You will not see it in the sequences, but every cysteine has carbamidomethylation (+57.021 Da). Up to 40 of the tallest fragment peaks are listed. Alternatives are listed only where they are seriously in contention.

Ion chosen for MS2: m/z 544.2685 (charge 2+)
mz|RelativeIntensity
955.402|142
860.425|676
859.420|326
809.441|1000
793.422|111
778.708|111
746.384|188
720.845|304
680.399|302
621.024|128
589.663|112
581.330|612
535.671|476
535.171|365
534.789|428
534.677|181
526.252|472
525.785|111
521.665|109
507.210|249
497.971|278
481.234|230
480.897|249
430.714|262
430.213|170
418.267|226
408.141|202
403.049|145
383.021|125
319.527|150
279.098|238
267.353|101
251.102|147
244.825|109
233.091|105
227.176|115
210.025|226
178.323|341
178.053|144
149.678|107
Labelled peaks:
| m/z | ion |
|---|---|
| 418.267 | y4+ |
| 581.330 | y5+ +Y |
| 680.399 | y6+ +V |
| 809.441 | y7+ +E |
| 279.098 | b2+ +YD |
| 408.141 | b3+ +E |
| 507.210 | b4+ +V |
| 251.102 | a2+ |
Putative IDs:
1. YDEVYGLTK: firm, 99%
Molecular formula: C50H74N10O17 | Theoretical neutral mass: 1086.5233 Da | Mass error: -0.8 ppm | Share of listed intensity explained: 30% | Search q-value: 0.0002 | Order not shown by the fragments: Y1-D2, G6-K9

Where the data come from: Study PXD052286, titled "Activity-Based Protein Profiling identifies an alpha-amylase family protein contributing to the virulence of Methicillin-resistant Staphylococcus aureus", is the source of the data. Sampled organism(s): Staphylococcus aureus. Conditions of this sample: strain: USA300 JE2; material: cells; medium: tryptic soy agar with 100 mM MgCl2; time: 24 h growth; extract: streptavidin enrichment of probe-labelled proteins. Digestion protease: trypsin. Tandem mass spectra were obtained on LTQ Orbitrap by means of CID fragmentation.